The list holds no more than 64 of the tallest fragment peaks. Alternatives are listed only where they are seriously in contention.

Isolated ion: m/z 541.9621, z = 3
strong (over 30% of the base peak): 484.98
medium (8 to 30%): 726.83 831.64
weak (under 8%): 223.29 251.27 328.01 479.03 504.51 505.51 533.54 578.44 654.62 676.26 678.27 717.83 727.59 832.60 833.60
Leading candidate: GDPSENLEKPIVAVR
Confidence in the match: strong, 90%
Not ruled out: none close
Chemical formula: C70H118N20O24 | Calculated monoisotopic mass: 1622.8628 Da | Precursor error: +1.0 ppm | Explained intensity: 73% | Backbone bonds with an ion: 2 of 14 | Neutral mass: 1622.864 Da | Residues the ladder does not order: G1-D2, S4-R15
Marked peaks:
ion	m/z
y13+++	484.98
y12++	678.27
y13++	726.83

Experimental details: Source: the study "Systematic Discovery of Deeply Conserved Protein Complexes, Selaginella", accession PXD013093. Organism of origin: Selaginella moellendorffii. Sample details: run type: fraction series; material: green tissue; extract: native protein extract, size exclusion chromatography; fraction: SEC fraction 23. Digestion of the proteins employed trypsin. Acquisition was done on Orbitrap Fusion Lumos. Fragment tolerance: 0.5 m/z.